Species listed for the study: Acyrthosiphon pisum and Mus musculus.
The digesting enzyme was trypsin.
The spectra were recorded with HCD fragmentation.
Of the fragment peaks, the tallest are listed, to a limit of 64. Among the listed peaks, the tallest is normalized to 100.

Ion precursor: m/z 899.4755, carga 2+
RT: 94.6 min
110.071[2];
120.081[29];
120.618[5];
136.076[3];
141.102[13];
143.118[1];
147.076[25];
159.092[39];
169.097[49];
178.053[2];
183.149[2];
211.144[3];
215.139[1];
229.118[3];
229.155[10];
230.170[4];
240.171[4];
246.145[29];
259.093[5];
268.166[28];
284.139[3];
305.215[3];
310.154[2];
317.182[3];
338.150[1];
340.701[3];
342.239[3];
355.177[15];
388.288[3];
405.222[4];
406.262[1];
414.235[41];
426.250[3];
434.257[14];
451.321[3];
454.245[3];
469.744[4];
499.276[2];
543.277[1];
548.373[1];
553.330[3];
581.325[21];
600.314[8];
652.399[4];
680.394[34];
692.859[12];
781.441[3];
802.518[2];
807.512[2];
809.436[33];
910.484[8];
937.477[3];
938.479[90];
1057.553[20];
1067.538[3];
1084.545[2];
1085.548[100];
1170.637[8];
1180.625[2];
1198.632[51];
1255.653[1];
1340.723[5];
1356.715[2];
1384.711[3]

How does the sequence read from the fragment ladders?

The precursor at m/z 899.4755, charge 2+, has a neutral mass of 1796.936 Da.

From the C-terminus, the y series, with water plus one proton (19.018) as its origin:
y1 147.076: +128.058 = Q
y2 246.145: +99.069 = V
y3 317.182: +71.037 = A
y4 414.235: +97.053 = P
y5 600.314: +186.079 = W
Subtract the last y ion from the whole peptide (MH+): 1197.63 = an unread stretch

b series (read from the N-terminus; start 1.007, a proton):
b1 434.257: +433.250 = E with the terminal +304.21
b2 581.325: +147.068 = F
b3 680.394: +99.069 = V
b4 809.436: +129.042 = E
b5 938.479: +129.043 = E
b6 1085.548: +147.069 = F
b7 1198.632: +113.084 = L/I
b8 1384.711: +186.079 = W

The matching sequence is (tmtpro)-EFVEEFIWPAVQ, which has a calculated mass of 1796.931 Da. The masses do not tell L from I, so that choice is not read from the ladders.

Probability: 99%
Fragment ions:
y1 +Q 147.076
y2 +V 246.145
y3 +A 317.182
y4 +P 414.235
y5 +W 600.314
b1 +(tmtpro)-E 434.257
b2 +F 581.325
b3 +V 680.394
b4 +E 809.436
b5 +E 938.479
b6 +F 1085.548
b7 +I 1198.632
b8 +W 1384.711
y2-NH3 229.118
b6-H2O 1067.538
b7-H2O 1180.625
a1 406.262
a2 553.330
a3 652.399
a4 781.441
a5 910.484
a6 1057.553
a7 1170.637
a8 1356.715
PA-CO internal 141.102
PA internal 169.097
EE internal 259.093
PAV internal 268.166
WP internal 284.139
WPA internal 355.177
WPAV internal 454.245
immonium F 120.081
immonium W 159.092
cleaved tag 305.215